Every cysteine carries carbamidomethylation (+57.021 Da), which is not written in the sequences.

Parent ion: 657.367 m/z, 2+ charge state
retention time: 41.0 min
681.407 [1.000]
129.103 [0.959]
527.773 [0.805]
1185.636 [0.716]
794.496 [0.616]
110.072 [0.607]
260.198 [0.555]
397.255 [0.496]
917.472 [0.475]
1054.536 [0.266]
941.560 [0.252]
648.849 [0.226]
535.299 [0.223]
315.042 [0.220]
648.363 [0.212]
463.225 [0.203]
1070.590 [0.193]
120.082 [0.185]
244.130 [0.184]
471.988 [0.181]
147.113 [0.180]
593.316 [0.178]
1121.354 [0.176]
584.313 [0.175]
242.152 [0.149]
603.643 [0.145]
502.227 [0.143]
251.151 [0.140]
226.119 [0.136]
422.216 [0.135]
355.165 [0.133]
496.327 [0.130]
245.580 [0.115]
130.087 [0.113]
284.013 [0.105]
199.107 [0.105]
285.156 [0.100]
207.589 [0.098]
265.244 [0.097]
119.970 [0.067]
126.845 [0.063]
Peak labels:
147.113	y1 +K
260.198	y2 +L
397.255	y3 +H
496.327	y4 +V
681.407	y6 +GQ
794.496	y7 +L
941.560	y8 +F
1185.636	y10 +DE
593.316	y10(2+)
244.130	b2 +KD
917.472	b8
1054.536	b9 +H
527.773	b9(2+)
584.313	b10(2+) +L
129.103	y1-H2O
130.087	y1-NH3
226.119	b2-H2O
355.165	b3-H2O
502.227	b4-H2O
648.363	precursor-H2O(2+)
648.849	precursor-NH3(2+)
251.151	int. HL
285.156	int. GQV
422.216	int. GQVH
110.072	immonium H
120.082	immonium F
Ranking:
#1 KDEFLGQVHLK, probability 0.99
PTMs: none
Calculated monoisotopic mass: 1312.7139 Da
Share of listed intensity explained: 81%
From protein: Calpain-5 (CAPN5, O15484)
Residues: 588-598
Species: Homo sapiens

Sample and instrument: This one is from Homo sapiens. Fragmentation used: HCD.